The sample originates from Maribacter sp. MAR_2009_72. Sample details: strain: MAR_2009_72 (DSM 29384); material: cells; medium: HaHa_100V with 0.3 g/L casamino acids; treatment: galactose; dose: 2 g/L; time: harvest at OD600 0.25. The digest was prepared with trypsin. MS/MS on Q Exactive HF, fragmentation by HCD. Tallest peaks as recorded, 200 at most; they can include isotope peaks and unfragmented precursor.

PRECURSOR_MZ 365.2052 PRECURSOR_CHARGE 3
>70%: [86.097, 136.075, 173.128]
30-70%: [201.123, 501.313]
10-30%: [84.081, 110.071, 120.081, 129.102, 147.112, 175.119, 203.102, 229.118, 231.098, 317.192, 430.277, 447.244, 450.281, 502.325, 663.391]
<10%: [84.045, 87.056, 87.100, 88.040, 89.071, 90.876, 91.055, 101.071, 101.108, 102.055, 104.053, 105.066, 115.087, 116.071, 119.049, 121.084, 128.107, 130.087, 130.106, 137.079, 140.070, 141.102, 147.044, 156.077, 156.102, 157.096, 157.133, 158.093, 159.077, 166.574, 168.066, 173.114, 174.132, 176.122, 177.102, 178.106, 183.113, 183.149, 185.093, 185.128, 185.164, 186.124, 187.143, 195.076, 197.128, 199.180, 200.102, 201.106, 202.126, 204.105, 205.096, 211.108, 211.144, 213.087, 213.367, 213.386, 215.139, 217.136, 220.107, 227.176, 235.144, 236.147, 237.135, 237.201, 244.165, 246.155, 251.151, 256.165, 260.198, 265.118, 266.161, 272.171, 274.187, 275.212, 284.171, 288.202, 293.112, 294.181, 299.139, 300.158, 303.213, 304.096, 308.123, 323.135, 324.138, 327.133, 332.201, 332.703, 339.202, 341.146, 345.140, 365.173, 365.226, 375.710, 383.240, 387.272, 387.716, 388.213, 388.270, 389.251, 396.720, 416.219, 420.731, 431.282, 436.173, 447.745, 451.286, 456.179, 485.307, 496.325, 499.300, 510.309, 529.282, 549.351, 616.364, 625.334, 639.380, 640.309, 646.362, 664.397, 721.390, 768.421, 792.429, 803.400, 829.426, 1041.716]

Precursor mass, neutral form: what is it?
A neutral mass of 1092.594 Da follows from (m/z − 1.00728) × 3.

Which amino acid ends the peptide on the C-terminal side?
That is arginine (R).

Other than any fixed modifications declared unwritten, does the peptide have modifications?
No modifications to list.

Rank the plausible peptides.
SITENVFKR [high, 99%]

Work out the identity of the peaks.
y1 +R: 175.119
y2 +K: 303.213
y3 +F: 450.281
y4 +V: 549.351
y5 +N: 663.391
y5 2+: 332.201
y6 +E: 792.429
y6 2+: 396.720
y7 2+ +T: 447.244
b2 +SI: 201.123
y1-NH3: 158.093
y5-NH3: 646.362
y6-H2O 2+: 387.716
b2-H2O: 183.113
a2: 173.128
internal TEN: 345.140
Imm-E-H2O: 84.045
Imm-K-NH3: 84.081
Imm-L/I: 86.097
Imm-N: 87.056
Imm-K: 101.108
Imm-E: 102.055
Imm-F: 120.081
Imm-L/I iso1: 87.100
Imm-F iso1: 121.084
a2 iso1: 174.132
y1 iso1: 176.122
b2 iso1: 202.126
y5 2+ iso1: 332.703
y7 2+ iso1: 447.745
y3 iso1: 451.286
y5 iso1: 664.397

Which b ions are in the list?
b2.

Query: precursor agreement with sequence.
m/z calculated: 365.2049. Resulting error: +0.9 ppm.

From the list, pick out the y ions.
y1, y2, y3, y4, y5, y6 and y7.